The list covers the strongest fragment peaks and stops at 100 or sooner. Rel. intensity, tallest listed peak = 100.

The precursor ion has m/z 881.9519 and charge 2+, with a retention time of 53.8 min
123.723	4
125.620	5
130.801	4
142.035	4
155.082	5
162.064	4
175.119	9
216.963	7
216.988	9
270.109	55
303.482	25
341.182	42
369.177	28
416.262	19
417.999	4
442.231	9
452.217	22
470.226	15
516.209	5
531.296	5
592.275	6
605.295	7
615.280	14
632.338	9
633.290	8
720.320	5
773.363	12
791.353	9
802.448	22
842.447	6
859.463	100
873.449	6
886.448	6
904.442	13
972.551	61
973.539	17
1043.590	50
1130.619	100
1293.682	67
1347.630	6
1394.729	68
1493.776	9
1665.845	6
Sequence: PGDVTYSAIGGLTDQIR
Conf.: very strong
Not ruled out: none close
Chemical formula: C76H123N21O27 | Calculated mass: 1761.8897 Da | Share of listed intensity explained: 86% | Bond coverage: 14 of 16 | Observed mass: 1761.889 Da
Fragment ions:
y8 859.463
y11 1130.619
y13 1394.729
y12 1293.682
y9 972.551
b3 270.109
y10 1043.590
a4 341.182
b4 369.177
y7 802.448
b5-H2O 452.217
y3 416.262
b5 470.226
b6-H2O 615.280
b9 904.442
y1 175.119
a5 442.231
b8 791.353
y5 632.338
b6 633.290
a6 605.295
y16 1665.845
y8-NH3 842.447
precursor-NH3++ 873.449
b14 1347.630
b7 720.320
y4 531.296
b2 155.082

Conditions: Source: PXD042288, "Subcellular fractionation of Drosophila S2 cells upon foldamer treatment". The sample was prepared from Drosophila melanogaster. Enzymatic digestion was performed using trypsin. The instrument was Q Exactive HF, and the fragmentation method was HCD.